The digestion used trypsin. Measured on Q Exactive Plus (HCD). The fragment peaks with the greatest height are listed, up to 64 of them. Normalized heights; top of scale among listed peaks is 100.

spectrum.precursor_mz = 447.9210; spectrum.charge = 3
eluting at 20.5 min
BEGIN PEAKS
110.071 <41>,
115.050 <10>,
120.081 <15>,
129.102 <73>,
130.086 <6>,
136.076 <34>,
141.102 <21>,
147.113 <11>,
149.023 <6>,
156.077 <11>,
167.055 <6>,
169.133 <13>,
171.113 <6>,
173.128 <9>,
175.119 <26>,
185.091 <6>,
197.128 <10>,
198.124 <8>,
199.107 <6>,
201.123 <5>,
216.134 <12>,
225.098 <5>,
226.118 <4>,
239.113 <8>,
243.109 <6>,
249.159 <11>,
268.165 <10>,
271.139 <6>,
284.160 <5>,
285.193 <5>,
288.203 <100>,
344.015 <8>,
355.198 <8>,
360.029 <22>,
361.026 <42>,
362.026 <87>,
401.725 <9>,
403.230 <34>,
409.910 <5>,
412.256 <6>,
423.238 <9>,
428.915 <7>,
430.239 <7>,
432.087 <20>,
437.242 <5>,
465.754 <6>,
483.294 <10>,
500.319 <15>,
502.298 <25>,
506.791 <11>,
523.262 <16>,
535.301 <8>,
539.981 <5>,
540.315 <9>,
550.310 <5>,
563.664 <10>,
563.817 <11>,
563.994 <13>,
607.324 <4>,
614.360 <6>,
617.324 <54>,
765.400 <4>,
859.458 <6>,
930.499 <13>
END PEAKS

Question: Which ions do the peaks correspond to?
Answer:
ion	m/z
y1	175.12
b2-H2O	198.12
b2-NH3	199.11
b2	216.13
PVA internal	268.17
SPV internal	284.16
a3	285.19
y2	288.20
SPVA internal	355.20
y3	403.23
b4	412.26
y6^2+	430.24
y7^2+	465.75
b5	483.29
y4	502.30
y9^2+	563.82
y10^2+	607.32
y5	617.32
y6	859.46
y7	930.50

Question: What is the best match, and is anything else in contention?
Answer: {"KSPVAK[GG]DVDLR": "very strong"}

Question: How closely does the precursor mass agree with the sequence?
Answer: Using the theoretical m/z of 447.9210, one obtains an error of 0.0 ppm.

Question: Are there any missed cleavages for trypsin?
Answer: 1 (after K1).

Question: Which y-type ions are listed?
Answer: y1, y2, y3, y4, y5, y6, y7, y9 and y10.

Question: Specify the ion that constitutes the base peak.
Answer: m/z 288.203 is assigned as y2, that is, the last 2 residues (LR), charge 1+.